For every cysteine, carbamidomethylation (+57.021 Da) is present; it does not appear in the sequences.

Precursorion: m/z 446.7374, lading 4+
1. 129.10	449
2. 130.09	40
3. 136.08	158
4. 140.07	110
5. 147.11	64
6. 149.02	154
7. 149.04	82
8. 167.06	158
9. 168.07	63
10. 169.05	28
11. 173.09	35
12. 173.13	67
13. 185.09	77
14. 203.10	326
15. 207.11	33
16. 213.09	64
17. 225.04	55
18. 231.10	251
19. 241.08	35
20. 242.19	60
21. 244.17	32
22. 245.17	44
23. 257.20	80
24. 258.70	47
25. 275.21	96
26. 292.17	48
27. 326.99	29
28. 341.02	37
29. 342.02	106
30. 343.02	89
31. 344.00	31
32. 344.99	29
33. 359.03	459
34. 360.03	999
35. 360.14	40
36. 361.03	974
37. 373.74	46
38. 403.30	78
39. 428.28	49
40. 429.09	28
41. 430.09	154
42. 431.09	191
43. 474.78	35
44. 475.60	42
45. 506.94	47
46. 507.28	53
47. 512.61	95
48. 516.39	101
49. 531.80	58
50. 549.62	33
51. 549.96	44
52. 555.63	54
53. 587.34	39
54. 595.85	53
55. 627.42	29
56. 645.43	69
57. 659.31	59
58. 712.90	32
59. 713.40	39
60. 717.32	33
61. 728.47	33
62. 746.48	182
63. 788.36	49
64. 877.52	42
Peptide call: TEEAYKNAMTELKKK
How sure: 99%
Competing matches: none close
Modified residues: none; Chemical formula: C77H130N20O26S; Protein: Ceramide transfer protein (CERT1, Q9Y5P4); Residues: 287-301; Species: Homo sapiens; Precursor neutral mass: 1782.920 Da; Order taken from the database: T1-E2, A4-Y5
Identified fragments: 129.10 is y1-H2O, 130.09 is y1-NH3, 136.08 is immonium Y, 147.11 is y1, 203.10 is a2, 213.09 is b2-H2O, 231.10 is b2, 257.20 is y2-H2O, 258.70 is y4²⁺, 275.21 is y2, 360.14 is b3, 373.74 is y6²⁺, 403.30 is y3, 474.78 is y8²⁺, 475.60 is y12³⁺, 516.39 is y4, 531.80 is y9²⁺, 587.34 is y10-NH3²⁺, 595.85 is y10²⁺, 627.42 is y5-H2O, 645.43 is y5, 712.90 is y12²⁺, 728.47 is y6-H2O, 746.48 is y6, 877.52 is y7

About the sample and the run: Material from Homo sapiens was analysed. enzyme=trypsin. Ion dissociation was performed by HCD.